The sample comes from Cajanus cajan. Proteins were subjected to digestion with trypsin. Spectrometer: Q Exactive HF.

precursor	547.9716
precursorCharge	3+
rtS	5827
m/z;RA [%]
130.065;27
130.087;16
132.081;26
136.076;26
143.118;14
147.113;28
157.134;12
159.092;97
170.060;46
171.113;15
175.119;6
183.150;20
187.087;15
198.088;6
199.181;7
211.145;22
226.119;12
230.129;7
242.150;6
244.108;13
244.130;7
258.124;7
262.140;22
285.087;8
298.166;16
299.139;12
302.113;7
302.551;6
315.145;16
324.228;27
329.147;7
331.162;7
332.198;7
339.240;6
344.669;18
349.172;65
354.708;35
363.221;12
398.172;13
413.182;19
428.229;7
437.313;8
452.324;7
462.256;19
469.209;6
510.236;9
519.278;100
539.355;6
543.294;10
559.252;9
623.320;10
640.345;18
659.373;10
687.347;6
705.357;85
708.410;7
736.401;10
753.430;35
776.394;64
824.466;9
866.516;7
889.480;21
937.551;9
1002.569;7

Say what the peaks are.
* 519.278 = y(5)
* 159.092 = W immonium
* 705.357 = y(6)
* 349.172 = y(3)
* 776.394 = y(7)
* 753.430 = b(6)
* 147.113 = y(1)
* 324.228 = internal PIL
* 262.140 = y(2)
* 211.145 = internal PI
* 889.480 = y(8)
* 183.150 = internal PI-CO
* 413.182 = b(3)-NH3
* 462.256 = y(4)
* 640.345 = b(5)
* 344.669 = y(6)-NH3++
* 315.145 = internal AWG
* 130.087 = y(1)-NH3
* 171.113 = internal GL
* 143.118 = internal GL-CO
* 244.108 = internal WG
* 623.320 = b(5)-NH3
* 736.401 = b(6)-NH3
* 937.551 = b(8)
* 510.236 = b(4)-NH3
* 437.313 = internal PILL
* 331.162 = y(3)-H2O
* 258.124 = internal AW
* 302.113 = b(2)
* 244.130 = y(2)-H2O
* 866.516 = b(7)
* 230.129 = internal AW-CO
* 428.229 = internal LAWG
* 1002.569 = y(9)
* 452.324 = internal KPIL
* 339.240 = internal KPI
* 687.347 = y(6)-H2O

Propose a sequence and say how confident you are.
WDKPILLAWGLSDK
Conf.: almost certain

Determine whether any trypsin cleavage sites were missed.
None.